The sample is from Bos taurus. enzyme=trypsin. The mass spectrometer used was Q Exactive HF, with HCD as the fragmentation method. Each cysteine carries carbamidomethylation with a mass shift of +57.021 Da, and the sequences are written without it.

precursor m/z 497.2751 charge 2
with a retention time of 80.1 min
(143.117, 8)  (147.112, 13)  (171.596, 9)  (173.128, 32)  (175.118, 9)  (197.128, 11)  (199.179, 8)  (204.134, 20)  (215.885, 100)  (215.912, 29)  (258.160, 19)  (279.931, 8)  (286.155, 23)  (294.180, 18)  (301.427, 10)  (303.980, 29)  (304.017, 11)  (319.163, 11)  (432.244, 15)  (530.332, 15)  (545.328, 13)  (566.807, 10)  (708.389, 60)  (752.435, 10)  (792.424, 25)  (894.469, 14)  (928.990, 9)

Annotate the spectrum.
y1 147.112; y2 204.134; y3 319.163; y4 432.244; y5 545.328; y6 708.389; y7 894.469; b2 286.155; a2 258.160

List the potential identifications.
VWYLLDGK
Estimated probability: 99%

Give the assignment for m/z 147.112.
The m/z 147.112 peak is y1, meaning the last residue (K), charge 1+.

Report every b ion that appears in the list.
b2.

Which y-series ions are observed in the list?
y1, y2, y3, y4, y5, y6 and y7.

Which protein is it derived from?
Large ribosomal subunit protein uL13m (MRPL13, Q3SYS1), residues 17 to 24.